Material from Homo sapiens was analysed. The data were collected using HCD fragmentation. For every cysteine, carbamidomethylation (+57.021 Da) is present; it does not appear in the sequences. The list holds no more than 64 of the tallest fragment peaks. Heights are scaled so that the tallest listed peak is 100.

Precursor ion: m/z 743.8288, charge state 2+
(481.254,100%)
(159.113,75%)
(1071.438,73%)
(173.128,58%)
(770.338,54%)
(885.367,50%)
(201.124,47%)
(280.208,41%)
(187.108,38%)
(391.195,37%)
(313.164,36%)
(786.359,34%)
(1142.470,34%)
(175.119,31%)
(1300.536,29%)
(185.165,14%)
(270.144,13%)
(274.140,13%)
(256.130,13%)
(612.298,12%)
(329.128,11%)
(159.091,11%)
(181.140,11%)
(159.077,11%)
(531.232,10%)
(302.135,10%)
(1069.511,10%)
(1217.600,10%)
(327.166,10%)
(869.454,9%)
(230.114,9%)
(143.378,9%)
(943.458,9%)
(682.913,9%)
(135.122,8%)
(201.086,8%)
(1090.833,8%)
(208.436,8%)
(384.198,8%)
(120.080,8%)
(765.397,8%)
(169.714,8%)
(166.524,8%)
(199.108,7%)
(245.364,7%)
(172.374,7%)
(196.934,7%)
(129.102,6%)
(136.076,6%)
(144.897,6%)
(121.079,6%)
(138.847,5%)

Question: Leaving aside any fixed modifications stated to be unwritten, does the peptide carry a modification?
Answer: No modification to report.

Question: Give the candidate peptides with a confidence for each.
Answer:
  SVSAAWDTYDTDR, confident, 99%

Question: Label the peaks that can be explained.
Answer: y1 (175.12), y3 (391.20), y6 (770.34), y7 (885.37), y8 (1071.44), y9 (1142.47), y11 (1300.54), b2 (187.11), b3 (274.14), b3-H2O (256.13), b4-H2O (327.17), a2 (159.11), internal-SA (159.08), internal-SAA (230.11), imm Y (136.08), imm W (159.09)

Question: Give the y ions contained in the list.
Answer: y1, y3, y6, y7, y8, y9 and y11.

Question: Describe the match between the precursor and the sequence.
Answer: Calculated m/z 743.8259 implies an error of +3.9 ppm.

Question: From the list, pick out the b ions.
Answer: b2 and b3.